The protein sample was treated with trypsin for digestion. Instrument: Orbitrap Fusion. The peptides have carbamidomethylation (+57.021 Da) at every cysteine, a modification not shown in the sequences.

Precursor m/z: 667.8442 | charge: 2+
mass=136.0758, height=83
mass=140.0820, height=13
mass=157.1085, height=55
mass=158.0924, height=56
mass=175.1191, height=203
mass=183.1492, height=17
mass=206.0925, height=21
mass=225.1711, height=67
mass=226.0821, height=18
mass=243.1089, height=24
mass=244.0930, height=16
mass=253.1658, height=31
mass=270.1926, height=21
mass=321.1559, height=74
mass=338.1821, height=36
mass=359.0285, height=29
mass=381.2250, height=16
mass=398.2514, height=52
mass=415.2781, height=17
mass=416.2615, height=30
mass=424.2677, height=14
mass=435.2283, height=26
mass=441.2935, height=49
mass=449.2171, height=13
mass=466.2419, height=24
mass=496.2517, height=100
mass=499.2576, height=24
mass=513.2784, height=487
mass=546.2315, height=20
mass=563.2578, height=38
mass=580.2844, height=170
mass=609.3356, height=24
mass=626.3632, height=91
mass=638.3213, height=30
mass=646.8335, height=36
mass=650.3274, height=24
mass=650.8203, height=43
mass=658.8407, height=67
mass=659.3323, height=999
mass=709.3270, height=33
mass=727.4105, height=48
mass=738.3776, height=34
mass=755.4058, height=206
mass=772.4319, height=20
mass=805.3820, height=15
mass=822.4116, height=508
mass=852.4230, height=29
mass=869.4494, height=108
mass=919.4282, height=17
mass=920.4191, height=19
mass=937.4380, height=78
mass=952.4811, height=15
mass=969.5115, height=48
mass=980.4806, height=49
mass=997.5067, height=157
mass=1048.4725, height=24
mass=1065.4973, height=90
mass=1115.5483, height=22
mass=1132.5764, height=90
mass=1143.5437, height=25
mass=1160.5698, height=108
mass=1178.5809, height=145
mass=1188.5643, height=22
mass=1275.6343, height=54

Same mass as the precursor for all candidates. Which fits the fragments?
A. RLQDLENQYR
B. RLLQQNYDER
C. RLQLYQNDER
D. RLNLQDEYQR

A - RLQDLENQYR.

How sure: 0.99
Peak assignments: 659.33 -> precursor-NH3++ | 822.41 -> y(6) | 513.28 -> b(4) | 755.41 -> b(6) | 175.12 -> y(1) | 580.28 -> y(4) | 997.51 -> b(8) | 1178.58 -> y(9) | 1160.57 -> b(9) | 869.45 -> b(7) | 496.25 -> b(4)-NH3 | 626.36 -> b(5) | 1065.50 -> y(8) | 1132.58 -> a(9) | 136.08 -> imm(Y) | 937.44 -> y(7) | 321.16 -> y(2)-NH3 | 658.84 -> precursor-H2O++ | 158.09 -> y(1)-NH3 | 157.11 -> y(1)-H2O | 398.25 -> b(3) | 980.48 -> b(8)-NH3 | 969.51 -> a(8) | 727.41 -> a(6) | 563.26 -> y(4)-NH3 | 338.18 -> y(2) | 738.38 -> b(6)-NH3 | 709.33 -> y(5) | 253.17 -> b(2)-NH3 | 852.42 -> b(7)-NH3 | 435.23 -> b(7)++ | 1143.54 -> b(9)-NH3 | 609.34 -> b(5)-NH3 | 499.26 -> b(8)++ | 466.24 -> y(3) | 243.11 -> int(NQ) | 1048.47 -> y(8)-NH3 | 270.19 -> b(2) | 920.42 -> y(7)-NH3 | 919.43 -> y(7)-H2O | 381.23 -> b(3)-NH3 | 244.09 -> int(QD) | 805.38 -> y(6)-NH3 | 449.22 -> y(3)-NH3